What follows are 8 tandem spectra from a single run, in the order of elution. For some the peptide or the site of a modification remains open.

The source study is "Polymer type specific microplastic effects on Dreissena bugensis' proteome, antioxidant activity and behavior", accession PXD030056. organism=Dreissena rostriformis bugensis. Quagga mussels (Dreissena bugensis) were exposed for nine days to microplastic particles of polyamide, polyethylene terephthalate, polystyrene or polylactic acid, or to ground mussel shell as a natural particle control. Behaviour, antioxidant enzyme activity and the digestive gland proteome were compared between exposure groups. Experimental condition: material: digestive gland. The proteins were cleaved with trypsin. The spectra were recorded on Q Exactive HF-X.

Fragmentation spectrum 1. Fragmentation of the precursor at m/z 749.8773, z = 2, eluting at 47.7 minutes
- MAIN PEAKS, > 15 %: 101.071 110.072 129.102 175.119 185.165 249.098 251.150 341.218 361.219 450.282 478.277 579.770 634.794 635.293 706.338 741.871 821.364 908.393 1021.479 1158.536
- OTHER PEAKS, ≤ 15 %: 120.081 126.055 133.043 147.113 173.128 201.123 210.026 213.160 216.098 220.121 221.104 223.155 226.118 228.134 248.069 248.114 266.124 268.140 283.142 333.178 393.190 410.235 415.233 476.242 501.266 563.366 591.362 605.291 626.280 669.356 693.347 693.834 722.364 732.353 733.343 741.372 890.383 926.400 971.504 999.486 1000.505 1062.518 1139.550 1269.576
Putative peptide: LLQHPSDTEDSVR at M+2 (0.99)
Mods: none
Annotation:
175.119	y1
361.219	y3
476.242	y4
605.291	y5
706.338	y6
821.364	y7
908.393	y8
1021.479	b9
890.383	y8-H2O
101.071	imm(Q)
110.072	imm(H)

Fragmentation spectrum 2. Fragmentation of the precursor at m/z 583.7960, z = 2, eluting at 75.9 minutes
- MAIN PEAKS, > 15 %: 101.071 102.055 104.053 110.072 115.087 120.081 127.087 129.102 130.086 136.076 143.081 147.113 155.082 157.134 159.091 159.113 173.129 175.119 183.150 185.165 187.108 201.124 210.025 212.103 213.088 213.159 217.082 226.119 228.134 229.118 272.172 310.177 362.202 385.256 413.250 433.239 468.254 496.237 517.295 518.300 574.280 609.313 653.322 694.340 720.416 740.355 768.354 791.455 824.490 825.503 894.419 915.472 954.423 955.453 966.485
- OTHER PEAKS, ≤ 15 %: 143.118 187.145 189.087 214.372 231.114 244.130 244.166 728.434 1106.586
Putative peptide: no reliable match

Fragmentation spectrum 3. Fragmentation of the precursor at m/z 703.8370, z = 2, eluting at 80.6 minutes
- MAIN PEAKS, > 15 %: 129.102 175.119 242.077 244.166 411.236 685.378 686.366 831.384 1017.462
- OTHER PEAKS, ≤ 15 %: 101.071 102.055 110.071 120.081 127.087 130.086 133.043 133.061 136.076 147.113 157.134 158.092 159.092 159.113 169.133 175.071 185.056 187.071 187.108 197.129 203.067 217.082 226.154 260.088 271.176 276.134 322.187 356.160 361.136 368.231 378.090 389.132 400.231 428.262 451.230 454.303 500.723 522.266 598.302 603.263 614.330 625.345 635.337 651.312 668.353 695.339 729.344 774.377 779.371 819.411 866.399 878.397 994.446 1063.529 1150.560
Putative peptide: AINNQHMFEFR (0.90)
Mods: none
Mass error: +2.4 ppm
Annotation:
175.119	y1
322.187	y2
451.230	y3
598.302	y4
729.344	y5
866.399	y6
994.446	y7
158.092	y1-NH3
603.263	y9-NH3^2+
157.134	a2
271.176	a3
101.071	imm(Q)
102.055	imm(E)
110.071	imm(H)
120.081	imm(F)

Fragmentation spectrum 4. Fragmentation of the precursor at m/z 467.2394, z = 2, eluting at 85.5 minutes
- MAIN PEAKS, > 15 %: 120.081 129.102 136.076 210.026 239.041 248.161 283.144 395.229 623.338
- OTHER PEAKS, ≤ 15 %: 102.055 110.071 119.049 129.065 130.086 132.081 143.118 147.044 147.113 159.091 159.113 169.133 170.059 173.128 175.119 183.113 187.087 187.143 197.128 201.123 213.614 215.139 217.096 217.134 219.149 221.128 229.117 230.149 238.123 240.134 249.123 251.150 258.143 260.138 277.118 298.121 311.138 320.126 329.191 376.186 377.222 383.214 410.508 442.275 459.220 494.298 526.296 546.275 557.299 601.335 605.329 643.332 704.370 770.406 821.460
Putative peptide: YFEVFTK (0.99)
Mods: none
Mass error: -0.1 ppm
Annotation:
147.113	y1
248.161	y2
395.229	y3
494.298	y4
623.338	y5
770.406	y6
311.138	b2
129.102	y1-H2O
130.086	y1-NH3
230.149	y2-H2O
377.222	y3-H2O
605.329	y5-H2O
283.144	a2
201.123	internal EV-CO
221.128	internal FT-CO
229.117	internal EV
249.123	internal FT
277.118	internal FE
376.186	internal FEV
102.055	imm(E)
120.081	imm(F)
136.076	imm(Y)

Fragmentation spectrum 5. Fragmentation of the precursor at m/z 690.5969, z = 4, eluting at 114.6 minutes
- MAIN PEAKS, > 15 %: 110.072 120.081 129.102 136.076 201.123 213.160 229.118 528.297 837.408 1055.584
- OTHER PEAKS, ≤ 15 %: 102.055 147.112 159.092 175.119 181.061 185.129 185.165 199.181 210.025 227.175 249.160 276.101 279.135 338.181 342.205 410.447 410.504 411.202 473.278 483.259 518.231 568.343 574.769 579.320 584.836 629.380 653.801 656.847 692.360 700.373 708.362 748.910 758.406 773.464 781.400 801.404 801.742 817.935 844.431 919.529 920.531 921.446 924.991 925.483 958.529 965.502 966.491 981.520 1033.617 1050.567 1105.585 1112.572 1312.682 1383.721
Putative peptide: no reliable match

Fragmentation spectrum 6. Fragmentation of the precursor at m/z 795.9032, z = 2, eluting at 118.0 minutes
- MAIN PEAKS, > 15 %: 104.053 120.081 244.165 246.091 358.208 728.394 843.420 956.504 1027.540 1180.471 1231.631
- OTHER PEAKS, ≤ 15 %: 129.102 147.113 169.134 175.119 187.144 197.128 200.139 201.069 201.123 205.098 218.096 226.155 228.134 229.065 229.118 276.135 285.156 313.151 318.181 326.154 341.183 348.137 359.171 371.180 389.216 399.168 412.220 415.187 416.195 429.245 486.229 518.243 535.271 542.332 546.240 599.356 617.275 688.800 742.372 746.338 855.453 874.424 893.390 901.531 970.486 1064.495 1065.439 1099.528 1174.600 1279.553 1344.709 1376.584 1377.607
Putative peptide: MNIGFALDEGLANPK at M+1 (0.99)
Mods: none
Annotation:
147.113	y1
244.165	y2
358.208	y3
429.245	y4
542.332	y5
599.356	y6
728.394	y7
843.420	y8
956.504	y9
1027.540	y10
1174.600	y11
1231.631	y12
1344.709	y13
246.091	b2
359.171	b3
416.195	b4
129.102	y1-H2O
226.155	y2-H2O
341.183	y3-NH3
412.220	y4-NH3
229.065	b2-NH3
399.168	b4-NH3
546.240	b5-NH3
617.275	b6-NH3
218.096	a2
200.139	internal NI-CO
201.123	internal LD-CO
205.098	internal GF
228.134	internal NI
229.118	internal LD
276.135	internal GFA
285.156	internal NIG
318.181	internal IGF
389.216	internal IGFA
104.053	imm(M)
120.081	imm(F)

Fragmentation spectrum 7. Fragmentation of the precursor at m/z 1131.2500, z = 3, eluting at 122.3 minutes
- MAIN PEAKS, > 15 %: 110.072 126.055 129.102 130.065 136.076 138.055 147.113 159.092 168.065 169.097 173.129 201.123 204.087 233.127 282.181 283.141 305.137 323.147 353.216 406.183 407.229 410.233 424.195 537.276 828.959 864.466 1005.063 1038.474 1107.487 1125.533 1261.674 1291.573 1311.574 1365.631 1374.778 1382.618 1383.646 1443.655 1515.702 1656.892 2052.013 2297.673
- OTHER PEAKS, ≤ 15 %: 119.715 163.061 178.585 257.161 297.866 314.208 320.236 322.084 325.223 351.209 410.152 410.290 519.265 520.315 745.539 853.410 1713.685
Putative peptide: NAHTIGC(cam)NAVSWAPALAPNALFDQTGRPTLVK at M+1 (0.90)
Mods: carbamidomethylation on C7
Annotation:
147.113	y1
1261.674	y11
1374.778	y12
1656.892	y15
828.959	y15^2+
864.466	y16^2+
1005.063	y19^2+
323.147	b3
424.195	b4
537.276	b5
1038.474	b10
1311.574	b12
1382.618	b13
129.102	y1-H2O
305.137	b3-H2O
406.183	b4-H2O
204.087	b4-NH3^2+
519.265	b5-H2O
1107.487	b11-H2O
169.097	internal AP
282.181	internal PAL
283.141	internal APN
314.208	internal TLV
353.216	internal APAL
110.072	imm(H)
159.092	imm(W)

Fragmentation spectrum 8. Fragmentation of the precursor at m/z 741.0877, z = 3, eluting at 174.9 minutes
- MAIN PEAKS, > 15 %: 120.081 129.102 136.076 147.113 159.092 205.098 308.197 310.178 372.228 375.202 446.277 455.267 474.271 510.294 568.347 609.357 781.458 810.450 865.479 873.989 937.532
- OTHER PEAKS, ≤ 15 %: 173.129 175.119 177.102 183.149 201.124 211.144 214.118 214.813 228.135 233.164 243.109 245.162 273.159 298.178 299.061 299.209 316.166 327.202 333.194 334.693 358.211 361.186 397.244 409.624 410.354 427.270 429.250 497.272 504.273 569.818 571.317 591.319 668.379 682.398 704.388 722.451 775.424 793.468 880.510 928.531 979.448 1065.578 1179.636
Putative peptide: FGVGLPPLFLNQGSALVSIYK at M+1 (0.99)
Mods: none
Annotation:
147.113	y1
310.178	y2
510.294	y4
609.357	y5
722.451	y6
793.468	y7
397.244	y7^2+
880.510	y8
937.532	y9
1065.578	y10
1179.636	y11
873.989	y16^2+
205.098	b2
361.186	b4
474.271	b5
571.317	b6
668.379	b7
781.458	b8
928.531	b9
129.102	y1-H2O
865.479	y16-NH3^2+
177.102	a2
333.194	a4
446.277	a5
173.129	internal SI-CO
183.149	internal LP-CO
201.124	internal SI
211.144	internal LP
214.118	internal GVG
228.135	internal LN
243.109	internal NQ
308.197	internal LPP
327.202	internal GVGL
358.211	internal PLF
375.202	internal FLN
455.267	internal PPLF
568.347	internal PPLFL
120.081	imm(F)
136.076	imm(Y)